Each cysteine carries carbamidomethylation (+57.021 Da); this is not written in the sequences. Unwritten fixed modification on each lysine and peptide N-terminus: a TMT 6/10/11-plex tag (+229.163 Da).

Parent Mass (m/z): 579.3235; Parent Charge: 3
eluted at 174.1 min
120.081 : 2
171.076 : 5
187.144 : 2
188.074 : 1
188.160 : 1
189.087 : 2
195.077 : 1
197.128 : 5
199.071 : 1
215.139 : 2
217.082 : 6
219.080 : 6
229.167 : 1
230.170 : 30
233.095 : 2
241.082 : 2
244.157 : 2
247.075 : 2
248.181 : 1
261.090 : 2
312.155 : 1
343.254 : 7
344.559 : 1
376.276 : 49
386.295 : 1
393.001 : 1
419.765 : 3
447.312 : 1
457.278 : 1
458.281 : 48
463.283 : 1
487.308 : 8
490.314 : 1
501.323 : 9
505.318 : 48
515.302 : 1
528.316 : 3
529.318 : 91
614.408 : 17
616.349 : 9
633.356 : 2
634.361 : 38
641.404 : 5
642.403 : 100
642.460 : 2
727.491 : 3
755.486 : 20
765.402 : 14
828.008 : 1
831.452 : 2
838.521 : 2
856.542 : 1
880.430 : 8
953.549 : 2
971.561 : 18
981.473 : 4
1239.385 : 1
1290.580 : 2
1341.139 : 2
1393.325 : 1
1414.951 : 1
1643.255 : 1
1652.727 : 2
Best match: LDAILTDMEEK
Confidence: almost certain
PTMs: only the fixed ones
Chemical formula: C70[13C]8H132N14[15N]2O25S
Cleavages seen: 10 of 10
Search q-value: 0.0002
Protein match: 5-phosphohydroxy-L-lysine phospho-lyase (PHYKPL, Q8IUZ5)
Species: Homo sapiens
Neutral mass: 1734.949 Da
Residues the ladder does not order: none
Labelled peaks: {"int LT-CO": 187.144, "int TD-CO": 189.087, "int LT-H2O": 197.128, "int TD-H2O": 199.071, "int LT": 215.139, "int TD": 217.082, "int DM-CO": 219.080, "cleaved tag": 230.170, "int ME-CO": 233.095, "y2-H2O^2": 244.157, "int DM": 247.075, "int ME": 261.090, "b1": 343.254, "y1": 376.276, "b2": 458.281, "y2-H2O": 487.308, "a3": 501.323, "y2": 505.318, "b3": 529.318, "a4": 614.408, "y3-H2O": 616.349, "y3": 634.361, "b4": 642.403, "a5": 727.491, "b5": 755.486, "y4": 765.402, "b6-H2O": 838.521, "b6": 856.542, "y5": 880.430, "b7-H2O": 953.549, "b7": 971.561, "y6": 981.473}

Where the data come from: The sample material stems from Homo sapiens. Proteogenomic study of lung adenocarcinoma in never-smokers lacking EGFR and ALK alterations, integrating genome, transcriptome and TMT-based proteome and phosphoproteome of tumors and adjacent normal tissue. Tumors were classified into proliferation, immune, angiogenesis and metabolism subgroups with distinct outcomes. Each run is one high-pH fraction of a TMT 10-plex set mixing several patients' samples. Recorded for this sample: material: lung tissue; clinical group: never-smoker lung adenocarcinoma without EGFR or ALK alteration; extract: tryptic peptides, high-pH reversed-phase fraction, global proteome; fraction: 17. The proteins underwent trypsin digestion. The peptide ions were fragmented by HCD; the mass spectrometer was Q Exactive.